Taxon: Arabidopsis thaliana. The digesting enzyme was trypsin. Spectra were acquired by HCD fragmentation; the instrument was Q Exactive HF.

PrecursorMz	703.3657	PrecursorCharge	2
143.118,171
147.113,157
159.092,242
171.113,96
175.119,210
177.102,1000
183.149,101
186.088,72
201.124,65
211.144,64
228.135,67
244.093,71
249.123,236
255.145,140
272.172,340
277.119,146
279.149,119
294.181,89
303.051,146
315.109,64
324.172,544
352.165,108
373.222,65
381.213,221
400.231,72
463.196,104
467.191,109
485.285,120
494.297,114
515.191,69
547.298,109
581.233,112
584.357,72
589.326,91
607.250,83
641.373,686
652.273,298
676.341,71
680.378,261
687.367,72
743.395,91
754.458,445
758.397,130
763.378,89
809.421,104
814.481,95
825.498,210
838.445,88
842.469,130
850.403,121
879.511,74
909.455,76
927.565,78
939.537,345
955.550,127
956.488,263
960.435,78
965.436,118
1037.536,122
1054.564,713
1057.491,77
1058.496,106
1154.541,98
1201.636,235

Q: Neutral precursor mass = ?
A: 1404.717 Da, i.e. (m/z − 1.00728) × 2.

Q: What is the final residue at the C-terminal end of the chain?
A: Arginine, R.

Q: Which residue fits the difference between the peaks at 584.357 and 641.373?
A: Here the gap is 57.016, a match for glycine (G) with its residue mass of 57.021.

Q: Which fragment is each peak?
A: y1 = 175.12; y2 = 272.17; y4 = 485.29; y5 = 584.36; y6 = 641.37; y7 = 754.46; y8 = 825.50; y9 = 939.54; y10 = 1054.56; y11 = 1201.64; b2 = 352.17; b3 = 467.19; b4 = 581.23; b5 = 652.27; y2-NH3 = 255.15; y10-NH3 = 1037.54; a1 = 177.10; a2 = 324.17; internal IG-CO = 143.12; internal IG = 171.11; internal NA = 186.09

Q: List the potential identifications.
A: [Carbamidomethyl]-FFDNAIGVNVPR (strong)

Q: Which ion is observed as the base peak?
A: You are looking at a1 at m/z 177.102, which corresponds to the first residue (F), charge 1+, minus CO.

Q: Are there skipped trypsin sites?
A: Count: 0.